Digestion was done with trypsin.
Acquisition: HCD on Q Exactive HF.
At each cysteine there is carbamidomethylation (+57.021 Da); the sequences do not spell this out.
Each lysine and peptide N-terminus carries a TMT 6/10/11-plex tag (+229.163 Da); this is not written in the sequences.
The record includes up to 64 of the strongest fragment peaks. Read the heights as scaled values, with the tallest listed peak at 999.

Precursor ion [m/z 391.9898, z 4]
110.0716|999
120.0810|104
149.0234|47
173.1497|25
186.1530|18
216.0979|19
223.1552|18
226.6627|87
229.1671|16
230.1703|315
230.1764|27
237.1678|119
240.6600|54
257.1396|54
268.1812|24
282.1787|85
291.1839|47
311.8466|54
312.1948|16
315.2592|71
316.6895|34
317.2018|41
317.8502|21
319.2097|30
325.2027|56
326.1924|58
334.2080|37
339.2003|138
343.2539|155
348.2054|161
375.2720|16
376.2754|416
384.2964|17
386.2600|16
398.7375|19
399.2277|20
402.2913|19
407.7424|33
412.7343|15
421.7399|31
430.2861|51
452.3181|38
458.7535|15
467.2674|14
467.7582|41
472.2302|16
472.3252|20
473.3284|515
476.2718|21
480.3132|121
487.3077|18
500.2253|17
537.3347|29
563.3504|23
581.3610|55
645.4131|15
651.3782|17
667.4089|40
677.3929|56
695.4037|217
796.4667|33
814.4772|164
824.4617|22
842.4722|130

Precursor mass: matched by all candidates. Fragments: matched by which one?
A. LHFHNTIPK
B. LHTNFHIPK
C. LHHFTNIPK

Candidate B. Number of matched b and y ions: 6 for A, 12 for B and 6 for C.

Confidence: 99%
Identified fragments: 110.07 -> Imm-H, 120.08 -> Imm-F, 216.10 -> int(TN), 230.17 -> cleaved tag, 237.17 -> y2++, 240.66 -> b2++, 282.18 -> b3-H2O++, 291.18 -> b3++, 315.26 -> a1, 339.20 -> b4-H2O++, 343.25 -> b1, 348.21 -> b4++, 376.28 -> y1, 412.73 -> b5-H2O++, 421.74 -> b5++, 452.32 -> a2, 473.33 -> y2, 480.31 -> b2, 500.23 -> int(HTNF), 563.35 -> b3-H2O, 581.36 -> b3, 667.41 -> a4, 677.39 -> b4-H2O, 695.40 -> b4, 814.48 -> a5, 824.46 -> b5-H2O, 842.47 -> b5